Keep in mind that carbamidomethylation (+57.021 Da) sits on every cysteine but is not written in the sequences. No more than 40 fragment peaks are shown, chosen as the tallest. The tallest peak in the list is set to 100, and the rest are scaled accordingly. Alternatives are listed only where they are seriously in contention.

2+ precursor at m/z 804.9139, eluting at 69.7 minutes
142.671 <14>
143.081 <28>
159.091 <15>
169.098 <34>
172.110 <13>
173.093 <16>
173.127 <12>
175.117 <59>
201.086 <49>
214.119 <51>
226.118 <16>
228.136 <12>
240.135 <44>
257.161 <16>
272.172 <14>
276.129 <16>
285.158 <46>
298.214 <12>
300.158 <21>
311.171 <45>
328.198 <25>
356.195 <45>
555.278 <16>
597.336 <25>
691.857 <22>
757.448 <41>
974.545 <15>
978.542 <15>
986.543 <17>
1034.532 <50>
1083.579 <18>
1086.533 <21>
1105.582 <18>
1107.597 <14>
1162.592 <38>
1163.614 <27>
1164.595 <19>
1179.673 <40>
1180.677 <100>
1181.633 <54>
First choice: AEVFGAGGYPQMLLR
P(correct): 99%
PTMs: none
Calculated monoisotopic mass: 1607.8130 Da
Protein: Putative NAD(P)H nitroreductase Rv3131 (Rv3131, P9WIZ7)
Taxon: Mycobacterium tuberculosis
Residues whose order the peaks leave open: A1-E2, G7-Y9, P10-L14
Peak assignments: 175.117 is y1+, 757.448 is y6+, 1034.532 is y9+, 1105.582 is y10+, 1162.592 is y11+, 201.086 is b2+, 300.158 is b3+, 173.093 is a2+

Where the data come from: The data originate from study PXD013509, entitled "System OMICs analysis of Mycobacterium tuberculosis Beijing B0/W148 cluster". The sample was prepared from Mycobacterium tuberculosis. Cells grown statically in Middlebrook 7H9 with OADC, bead-beating lysis, SDS/DTT, 1D SDS-PAGE, in-gel trypsin digestion (fractionated or total load), C18 cleanup; nano-LC C18 with Q Exactive HF, data-dependent top-25 HCD. Conditions of this sample: material: cells; medium: Middlebrook 7H9 with OADC; extract: whole-cell lysate, in-gel trypsin digest. The digest was prepared with trypsin.